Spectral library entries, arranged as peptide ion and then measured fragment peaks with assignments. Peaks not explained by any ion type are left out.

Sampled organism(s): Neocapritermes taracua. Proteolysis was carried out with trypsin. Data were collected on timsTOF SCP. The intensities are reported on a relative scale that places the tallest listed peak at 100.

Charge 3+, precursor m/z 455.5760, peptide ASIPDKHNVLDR
403.224=9.0(y3) 502.291=8.9(y4) 538.293=2.2(b10^2+) 603.829=6.1(y10^2+) 616.332=16.2(y5)
753.390=29.9(y6) 996.509=11.9(y8) 1093.560=100.0(y9)
Reliability: 99%

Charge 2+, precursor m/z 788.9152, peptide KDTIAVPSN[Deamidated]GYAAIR
244.127=1.1(b2) 286.173=1.0(internal-TIA) 345.174=1.2(b3) 401.199=1.1(internal-DTIA) 430.261=1.5(a4)
440.246=1.1(b4-18) 458.256=3.1(b4) 501.296=1.6(a5) 511.283=1.7(b5-18) 529.292=5.3(b5)
600.365=3.7(a6) 610.349=2.6(b6-18) 628.360=20.9(b6) 650.354=4.5(y6) 765.381=1.8(y7)
852.412=1.0(y8) 949.466=21.5(y9) 1048.532=2.6(y10) 1119.574=2.3(y11) 1576.821=100.0(precursor)
Reliability: 98%